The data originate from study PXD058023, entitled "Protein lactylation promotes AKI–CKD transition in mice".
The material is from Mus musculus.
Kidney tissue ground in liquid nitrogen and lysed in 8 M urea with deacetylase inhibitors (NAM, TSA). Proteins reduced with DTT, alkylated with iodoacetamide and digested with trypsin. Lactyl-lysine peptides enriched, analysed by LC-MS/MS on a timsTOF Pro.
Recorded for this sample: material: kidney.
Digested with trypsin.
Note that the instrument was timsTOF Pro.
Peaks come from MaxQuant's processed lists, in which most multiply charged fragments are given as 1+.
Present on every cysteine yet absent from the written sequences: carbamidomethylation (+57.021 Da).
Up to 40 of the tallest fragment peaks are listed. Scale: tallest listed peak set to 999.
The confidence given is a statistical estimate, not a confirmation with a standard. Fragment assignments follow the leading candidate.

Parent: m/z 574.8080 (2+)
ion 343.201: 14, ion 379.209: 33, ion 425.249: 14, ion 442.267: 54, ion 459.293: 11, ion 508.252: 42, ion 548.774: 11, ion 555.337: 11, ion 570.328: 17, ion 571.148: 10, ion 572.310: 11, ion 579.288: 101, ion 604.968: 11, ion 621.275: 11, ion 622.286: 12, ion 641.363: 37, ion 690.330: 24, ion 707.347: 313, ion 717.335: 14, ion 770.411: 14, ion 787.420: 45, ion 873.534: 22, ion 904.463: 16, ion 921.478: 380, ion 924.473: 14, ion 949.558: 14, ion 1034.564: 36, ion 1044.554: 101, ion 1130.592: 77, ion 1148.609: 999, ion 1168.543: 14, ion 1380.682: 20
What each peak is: 379.209 (y3), 442.267 (b3), 508.252 (y4), 570.328 (b4), 579.288 (y5), 641.363 (b5), 707.347 (y6), 770.411 (b6), 921.478 (y7), 1034.564 (y8), 1148.609 (precursor)
Proposed sequence: NIK(+86.04)QAEFGR
Conf.: 0.90
Other candidates: nothing close
Modified residues: hydroxyisobutyrylation on K3
Error: +2.5 ppm
Cleavages seen: 6 of 8
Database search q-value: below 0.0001